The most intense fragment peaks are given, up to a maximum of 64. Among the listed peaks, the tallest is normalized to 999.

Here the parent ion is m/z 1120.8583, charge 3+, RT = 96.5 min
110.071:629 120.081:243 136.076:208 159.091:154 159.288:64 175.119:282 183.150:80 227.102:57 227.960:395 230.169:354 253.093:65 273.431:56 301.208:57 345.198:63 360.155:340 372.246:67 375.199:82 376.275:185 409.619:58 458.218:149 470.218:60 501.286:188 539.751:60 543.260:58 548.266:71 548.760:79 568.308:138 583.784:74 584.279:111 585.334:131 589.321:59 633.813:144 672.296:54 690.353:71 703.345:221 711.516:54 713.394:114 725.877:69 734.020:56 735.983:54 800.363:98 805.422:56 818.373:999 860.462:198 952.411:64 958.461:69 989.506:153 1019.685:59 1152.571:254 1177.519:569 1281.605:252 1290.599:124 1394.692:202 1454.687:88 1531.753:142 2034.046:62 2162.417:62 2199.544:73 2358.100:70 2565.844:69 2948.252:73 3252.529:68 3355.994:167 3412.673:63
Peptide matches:
#1 (+229.16)-AAESDDPFDIYNFDHLEYEFGAPIAER, firm, 99%
Elemental formula: C150[13C]4H215N34[15N]O50
Share of listed intensity explained: 65%
Cleavages seen: 17 of 26
Organism: Drosophila melanogaster
Order taken from the database: S4-D5, P7-D9, Y11-D14, G21-A22, P23-I24, A25-E26
Peaks accounted for: b6 at 818.37, imm H at 110.07, b9 at 1177.52, tag ion at 230.17, int. DPF at 360.16, y1 at 175.12, y10 at 1152.57, y11 at 1281.61, imm F at 120.08, b5 at 703.35, imm Y at 136.08, y12 at 1394.69, y8 at 860.46, b3 at 501.29, y9 at 989.51, y13 at 1531.75, y5-NH3 at 568.31, y5 at 585.33, b10 at 1290.60, y7 at 713.39, b6-H2O at 800.36, y3 at 375.20, b2 at 372.25, int. DH at 253.09, int. HLEY at 543.26, b1 at 301.21

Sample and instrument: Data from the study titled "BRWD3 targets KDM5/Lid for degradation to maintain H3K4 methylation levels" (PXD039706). Sample organism: Drosophila melanogaster. Recorded for this sample: material: embryos; time: 18-24 h after egg laying; extract: anti-HA immunoprecipitation; mixed conditions: BRWD3-HA IP and Oregon-R control IP, 3 replicates each. Proteins were digested with trypsin. Instrument: Orbitrap Fusion, HCD.